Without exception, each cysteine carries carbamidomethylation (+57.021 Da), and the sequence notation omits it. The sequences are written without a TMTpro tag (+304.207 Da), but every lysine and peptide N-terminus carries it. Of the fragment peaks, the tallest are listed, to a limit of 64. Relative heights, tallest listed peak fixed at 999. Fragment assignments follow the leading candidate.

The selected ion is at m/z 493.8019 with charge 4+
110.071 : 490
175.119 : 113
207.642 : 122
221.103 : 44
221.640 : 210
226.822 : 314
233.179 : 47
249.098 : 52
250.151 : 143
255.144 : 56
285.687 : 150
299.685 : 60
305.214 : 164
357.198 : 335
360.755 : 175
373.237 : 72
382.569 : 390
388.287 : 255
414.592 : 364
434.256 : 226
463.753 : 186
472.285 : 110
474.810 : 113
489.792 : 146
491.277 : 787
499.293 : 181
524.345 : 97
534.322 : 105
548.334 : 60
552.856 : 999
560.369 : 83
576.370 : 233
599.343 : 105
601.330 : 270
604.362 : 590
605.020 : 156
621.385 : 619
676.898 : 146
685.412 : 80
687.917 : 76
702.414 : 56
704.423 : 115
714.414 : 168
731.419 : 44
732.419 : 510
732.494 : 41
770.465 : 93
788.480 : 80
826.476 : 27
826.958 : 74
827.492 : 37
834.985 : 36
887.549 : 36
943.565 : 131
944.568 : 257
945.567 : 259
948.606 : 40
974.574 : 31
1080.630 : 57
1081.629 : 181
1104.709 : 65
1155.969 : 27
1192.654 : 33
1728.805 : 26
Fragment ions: y1 (175.119), y4 (472.285), y5 (601.330), y6 (714.414), y7 (827.492), y9 2+ (687.917), b1 2+ (221.640), b2 (499.293), b2 2+ (250.151), b3 2+ (299.685), b4 2+ (357.198), b5 3+ (382.569), y2-NH3 (255.144), GVDK internal (704.423), immonium H (110.071), whole tag (305.214)
Best match: HGVDKLLEVTPR
Estimated probability: 99%
PTMs: only the fixed ones | Elemental formula: C76[13C]14H152N20[15N]4O24 | Calculated monoisotopic mass: 1971.1762 Da | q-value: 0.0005 | Measured neutral mass: 1971.178 Da | Order not shown by the fragments: V9-P11

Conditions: Digested with trypsin. The mass spectrometer was Orbitrap Fusion Lumos.